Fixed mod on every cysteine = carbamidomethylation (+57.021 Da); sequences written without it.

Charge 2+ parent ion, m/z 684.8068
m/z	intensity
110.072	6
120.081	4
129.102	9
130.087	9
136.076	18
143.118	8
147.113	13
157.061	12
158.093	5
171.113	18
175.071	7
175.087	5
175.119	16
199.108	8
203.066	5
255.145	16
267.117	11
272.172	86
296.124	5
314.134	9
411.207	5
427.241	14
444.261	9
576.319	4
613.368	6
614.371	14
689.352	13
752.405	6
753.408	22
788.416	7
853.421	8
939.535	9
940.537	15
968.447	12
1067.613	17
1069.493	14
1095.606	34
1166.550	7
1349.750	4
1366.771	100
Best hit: SDPTDYNNW[Oxidation]IK (prob. 0.70)
Neutral mass: 1367.599 Da
Annotated peaks: y1-H2O at 129.10, y1-NH3 at 130.09, Y immonium at 136.08, y1 at 147.11, a2 at 175.07, b2 at 203.07, y3-H2O at 444.26, y4 at 576.32, y6 at 853.42, y7 at 968.45, y8 at 1069.49, y9 at 1166.55

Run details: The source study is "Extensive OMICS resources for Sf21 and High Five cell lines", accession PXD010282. Species listed for the study: Spodoptera frugiperda and Trichoplusia ni. Protein cleavage by trypsin. Fragments with a clear isotope pattern were recalculated as singly charged ions.